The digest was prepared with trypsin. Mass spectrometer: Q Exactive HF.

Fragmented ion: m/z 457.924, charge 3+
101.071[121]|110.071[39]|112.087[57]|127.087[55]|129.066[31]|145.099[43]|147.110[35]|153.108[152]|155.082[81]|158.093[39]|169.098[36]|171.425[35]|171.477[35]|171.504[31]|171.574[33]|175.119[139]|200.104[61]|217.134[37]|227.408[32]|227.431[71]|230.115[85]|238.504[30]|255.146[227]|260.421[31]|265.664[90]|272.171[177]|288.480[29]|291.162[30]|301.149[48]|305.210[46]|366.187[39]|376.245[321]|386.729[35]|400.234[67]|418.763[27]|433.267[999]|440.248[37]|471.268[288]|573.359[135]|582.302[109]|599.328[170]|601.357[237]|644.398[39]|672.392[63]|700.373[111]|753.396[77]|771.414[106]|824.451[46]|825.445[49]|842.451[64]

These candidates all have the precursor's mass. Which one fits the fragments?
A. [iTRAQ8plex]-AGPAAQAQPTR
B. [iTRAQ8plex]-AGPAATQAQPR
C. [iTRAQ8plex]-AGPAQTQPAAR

The answer is B. Matches among the b and y ions: 8 for A, 12 for B and 6 for C.

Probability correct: 0.99
Peak assignments: 175.119 (y1+) | 272.171 (y2+) | 400.234 (y3+) | 471.268 (y4+) | 599.328 (y5+) | 700.373 (y6+) | 771.414 (y7+) | 842.451 (y8+) | 376.245 (b1+) | 433.267 (b2+) | 601.357 (b4+) | 672.392 (b5+) | 158.093 (y1-NH3+) | 255.146 (y2-NH3+) | 582.302 (y5-NH3+) | 753.396 (y7-H2O+) | 824.451 (y8-H2O+) | 127.087 (internal GP-CO) | 155.082 (internal GP) | 169.098 (internal PA) | 200.104 (internal QA) | 230.115 (internal TQ) | 301.149 (internal ATQ) | 101.071 (immonium Q) | 112.087 (immonium R-NH3)